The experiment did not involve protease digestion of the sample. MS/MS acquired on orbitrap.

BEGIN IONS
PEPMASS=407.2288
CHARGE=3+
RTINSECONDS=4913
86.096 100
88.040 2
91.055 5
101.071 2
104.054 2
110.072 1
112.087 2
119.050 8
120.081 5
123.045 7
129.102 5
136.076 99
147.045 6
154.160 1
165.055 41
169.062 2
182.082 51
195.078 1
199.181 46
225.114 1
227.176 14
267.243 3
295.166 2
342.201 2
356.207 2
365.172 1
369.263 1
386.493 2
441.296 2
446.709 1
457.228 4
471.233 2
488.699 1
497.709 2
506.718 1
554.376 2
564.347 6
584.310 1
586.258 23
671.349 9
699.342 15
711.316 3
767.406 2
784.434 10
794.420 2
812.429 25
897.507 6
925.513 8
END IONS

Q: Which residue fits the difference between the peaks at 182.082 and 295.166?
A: The difference is 113.084, which corresponds to leucine or isoleucine (L/I), residue mass 113.084.

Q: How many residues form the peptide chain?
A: It has 10 residues.

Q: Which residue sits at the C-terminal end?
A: Tyrosine, Y.

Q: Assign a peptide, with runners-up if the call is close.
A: LLDDAQRLLY
Posterior probability: 99%
Other possibilities: none

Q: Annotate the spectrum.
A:
ion	m/z
L/I immonium	86.10
D immonium	88.04
Q immonium	101.07
R-NH3 immonium	112.09
Y immonium	136.08
y1	182.08
a2	199.18
b2	227.18
y2	295.17
b3	342.20
internal AQR	356.21
b4	457.23
internal DAQR	471.23
y4	564.35
a7	784.43
b7-H2O	794.42
b7	812.43
b8	925.51

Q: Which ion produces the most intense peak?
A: m/z 86.096 represents L/I immonium, namely the immonium ion of leucine or isoleucine.